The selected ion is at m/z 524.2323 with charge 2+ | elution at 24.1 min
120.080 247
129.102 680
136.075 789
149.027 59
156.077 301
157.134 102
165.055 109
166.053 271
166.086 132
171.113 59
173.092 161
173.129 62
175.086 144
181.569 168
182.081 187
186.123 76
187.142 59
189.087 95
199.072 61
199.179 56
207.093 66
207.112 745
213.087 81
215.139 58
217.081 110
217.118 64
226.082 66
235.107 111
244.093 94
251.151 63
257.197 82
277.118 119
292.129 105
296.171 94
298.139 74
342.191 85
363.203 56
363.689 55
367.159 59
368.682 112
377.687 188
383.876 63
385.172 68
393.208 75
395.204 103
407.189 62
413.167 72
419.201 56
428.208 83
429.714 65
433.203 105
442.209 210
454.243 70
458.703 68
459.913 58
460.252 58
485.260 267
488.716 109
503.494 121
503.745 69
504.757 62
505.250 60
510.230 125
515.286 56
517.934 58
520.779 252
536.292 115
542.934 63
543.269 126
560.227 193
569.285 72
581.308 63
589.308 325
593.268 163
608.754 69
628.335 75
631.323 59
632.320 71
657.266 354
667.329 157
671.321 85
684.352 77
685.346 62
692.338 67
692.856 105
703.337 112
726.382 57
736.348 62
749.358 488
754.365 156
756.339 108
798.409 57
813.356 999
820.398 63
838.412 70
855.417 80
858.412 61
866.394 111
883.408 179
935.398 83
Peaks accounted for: {"imm. Y": 136.075, "y1": 182.081, "a2": 207.112, "b2": 235.107, "b3": 292.129, "y3": 395.204, "y8^2+": 488.716, "y4": 510.230, "y5-64": 593.268, "y5": 657.266, "y6-64": 692.338, "y7-64": 749.358, "y6": 756.339, "y7": 813.356, "b8": 866.394}
Ranked matches: {"AYGVM[Oxidation]DRGY": "99%"}
PTMs: oxidation on M5; Chemical formula: C45H66N12O15S; Theoretical neutral mass: 1046.4491 Da; Mass error: +0.9 ppm; Explained intensity: 33%; Cleavages seen: 7 of 8; Protein: Proteasome subunit beta type-5 (PSMB5, P28074); Location: 194-202; Precursor neutral mass: 1046.450 Da; Order not shown by the fragments: R7-G8

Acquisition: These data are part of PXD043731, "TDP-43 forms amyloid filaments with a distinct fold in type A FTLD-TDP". The sample derives from Homo sapiens. enzyme=chymotrypsin. Acquisition: HCD on Orbitrap Eclipse.